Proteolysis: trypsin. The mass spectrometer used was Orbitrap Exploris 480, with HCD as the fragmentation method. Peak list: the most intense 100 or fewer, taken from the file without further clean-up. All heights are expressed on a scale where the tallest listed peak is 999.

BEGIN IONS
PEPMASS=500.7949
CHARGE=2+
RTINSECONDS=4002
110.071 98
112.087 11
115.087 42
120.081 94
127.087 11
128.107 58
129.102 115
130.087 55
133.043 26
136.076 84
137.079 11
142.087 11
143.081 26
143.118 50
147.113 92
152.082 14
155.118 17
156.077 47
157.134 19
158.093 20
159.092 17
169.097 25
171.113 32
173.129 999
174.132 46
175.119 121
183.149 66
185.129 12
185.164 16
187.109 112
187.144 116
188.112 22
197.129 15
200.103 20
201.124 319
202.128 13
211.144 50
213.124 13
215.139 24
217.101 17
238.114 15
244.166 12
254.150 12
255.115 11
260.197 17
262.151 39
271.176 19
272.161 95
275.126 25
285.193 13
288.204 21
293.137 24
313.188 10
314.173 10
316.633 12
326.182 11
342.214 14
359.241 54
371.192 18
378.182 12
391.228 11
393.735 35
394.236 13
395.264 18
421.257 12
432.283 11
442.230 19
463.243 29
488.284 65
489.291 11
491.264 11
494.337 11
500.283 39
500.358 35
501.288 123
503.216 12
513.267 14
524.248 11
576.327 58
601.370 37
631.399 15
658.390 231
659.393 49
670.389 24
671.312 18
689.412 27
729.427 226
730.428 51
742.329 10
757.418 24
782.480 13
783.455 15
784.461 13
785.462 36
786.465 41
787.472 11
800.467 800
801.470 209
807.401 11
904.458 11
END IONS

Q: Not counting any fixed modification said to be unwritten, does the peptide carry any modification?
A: None.

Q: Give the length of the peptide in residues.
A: Residue count: 10.

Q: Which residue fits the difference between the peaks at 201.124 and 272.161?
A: The step is 71.037; alanine (A) has residue mass 71.037 and matches it.

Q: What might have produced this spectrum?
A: TVAAGLEALR (prob. 0.99)

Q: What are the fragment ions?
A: 112.087 imm R-NH3, 115.087 AA-CO internal, 143.081 AA internal, 143.118 VA-CO internal, 157.134 AL-CO internal, 158.093 y1-NH3, 171.113 VA internal, 173.129 a2, 174.132 a2 M+1, 175.119 y1, 185.129 AL internal, 200.103 AAG internal, 201.124 b2, 202.128 b2 M+1, 244.166 a3, 254.150 b3-H2O, 271.176 y2-NH3, 272.161 b3, 288.204 y2, 313.188 AAGL internal, 314.173 LEA internal, 342.214 y3-NH3, 359.241 y3, 371.192 AGLE internal, 488.284 y4, 489.291 y4 M+1, 601.370 y5, 658.390 y6, 659.393 y6 M+1, 729.427 y7, 730.428 y7 M+1, 800.467 y8, 801.470 y8 M+1

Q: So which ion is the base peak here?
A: m/z 173.129 represents a2, namely the first 2 residues (TV), charge 1+, minus CO.